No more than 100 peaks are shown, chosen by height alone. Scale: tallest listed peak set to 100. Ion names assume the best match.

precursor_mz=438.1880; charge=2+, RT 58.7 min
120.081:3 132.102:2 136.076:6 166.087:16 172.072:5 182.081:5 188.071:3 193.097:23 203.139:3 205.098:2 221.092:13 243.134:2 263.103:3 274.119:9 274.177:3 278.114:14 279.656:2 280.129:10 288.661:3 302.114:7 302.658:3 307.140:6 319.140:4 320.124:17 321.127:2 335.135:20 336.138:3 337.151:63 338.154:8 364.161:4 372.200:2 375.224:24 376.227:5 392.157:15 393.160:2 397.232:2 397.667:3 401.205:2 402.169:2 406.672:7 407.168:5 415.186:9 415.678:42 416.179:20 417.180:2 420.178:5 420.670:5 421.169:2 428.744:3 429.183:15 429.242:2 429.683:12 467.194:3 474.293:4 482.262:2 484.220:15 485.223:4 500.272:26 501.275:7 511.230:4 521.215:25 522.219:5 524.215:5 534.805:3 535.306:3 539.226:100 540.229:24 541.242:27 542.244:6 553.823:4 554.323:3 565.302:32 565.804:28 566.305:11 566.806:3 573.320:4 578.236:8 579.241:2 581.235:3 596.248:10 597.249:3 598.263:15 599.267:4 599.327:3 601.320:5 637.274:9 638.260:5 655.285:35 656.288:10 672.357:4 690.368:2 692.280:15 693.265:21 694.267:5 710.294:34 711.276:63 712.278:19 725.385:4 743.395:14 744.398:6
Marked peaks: 120.081 = imm(F), 136.076 = imm(Y), 166.087 = y(1), 172.072 = int GN, 193.097 = a(2), 205.098 = int GF, 221.092 = b(2), 263.103 = y(2)-NH3, 278.114 = b(3), 280.129 = y(2), 307.140 = a(4), 319.140 = y(3)-H2O, 320.124 = y(3)-NH3, 321.127 = y(3)-NH3 13C, 335.135 = b(4), 336.138 = b(4) 13C, 337.151 = y(3), 338.154 = y(3) 13C, 364.161 = a(5), 392.157 = b(5), 393.160 = b(5) 13C, 429.183 = precursor-H2O(2+), 429.683 = precursor-H2O(2+) 13C, 467.194 = y(4)-NH3, 484.220 = y(4), 485.223 = y(4) 13C, 511.230 = a(6), 521.215 = b(6)-H2O, 522.219 = b(6)-H2O 13C, 524.215 = y(5)-NH3, 539.226 = b(6), 540.229 = b(6) 13C, 541.242 = y(5), 542.244 = y(5) 13C, 578.236 = b(7)-H2O, 579.241 = b(7)-H2O 13C, 581.235 = y(6)-NH3, 596.248 = b(7), 597.249 = b(7) 13C, 598.263 = y(6), 599.267 = y(6) 13C, 638.260 = y(7)-NH3, 655.285 = y(7), 656.288 = y(7) 13C, 692.280 = b(8)-H2O, 693.265 = b(8)-NH3, 694.267 = b(8)-NH3 13C, 710.294 = b(8)
Top hit: GYGGGFGNF
Certainty: secure, 98%
Elemental formula: C41H50N10O12
Precursor mass error: +0.5 ppm
Intensity explained: 60%
Bond coverage: 7 of 8
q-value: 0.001
Protein match: Grancalcin (GCA, P28676)
Species: Homo sapiens
Residues the ladder does not order: G1-Y2

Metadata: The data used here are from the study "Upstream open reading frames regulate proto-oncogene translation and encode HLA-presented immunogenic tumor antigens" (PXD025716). This sample is of Homo sapiens origin. Recorded for this sample: material: CD34-enriched hematopoietic progenitor cells from mobilized blood; clinical group: benign (no hematological malignancy); extract: HLA class I peptides (W6/32 immunoaffinity); method: nano-LC-MS/MS, Orbitrap Fusion Lumos, CID, positive. No protease digestion was performed before the peptides were measured. Peptides were fragmented with CID.